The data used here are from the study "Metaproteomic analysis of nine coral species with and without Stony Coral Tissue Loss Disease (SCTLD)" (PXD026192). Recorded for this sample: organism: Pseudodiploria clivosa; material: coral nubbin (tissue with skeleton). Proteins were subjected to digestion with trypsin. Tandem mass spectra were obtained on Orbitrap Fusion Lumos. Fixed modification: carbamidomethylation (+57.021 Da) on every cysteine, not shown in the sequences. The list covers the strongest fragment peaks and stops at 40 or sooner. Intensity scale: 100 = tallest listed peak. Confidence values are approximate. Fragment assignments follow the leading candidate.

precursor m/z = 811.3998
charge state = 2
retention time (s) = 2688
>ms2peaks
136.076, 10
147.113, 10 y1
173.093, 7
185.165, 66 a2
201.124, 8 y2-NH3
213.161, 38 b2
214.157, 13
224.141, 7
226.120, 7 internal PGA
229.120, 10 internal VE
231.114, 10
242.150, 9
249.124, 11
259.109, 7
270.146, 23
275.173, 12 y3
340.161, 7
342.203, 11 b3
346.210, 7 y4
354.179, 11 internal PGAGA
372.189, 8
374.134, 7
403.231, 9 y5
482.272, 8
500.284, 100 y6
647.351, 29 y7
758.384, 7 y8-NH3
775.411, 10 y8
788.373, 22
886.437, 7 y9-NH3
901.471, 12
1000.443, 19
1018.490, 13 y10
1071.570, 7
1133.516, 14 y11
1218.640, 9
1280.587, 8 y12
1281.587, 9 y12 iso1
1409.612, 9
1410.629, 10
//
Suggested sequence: LVEFDN[+0.9840]QQFPGAGAK [highly likely, 95%]
PTMs: deamidation on N6 | Chemical formula: C73H108N18O24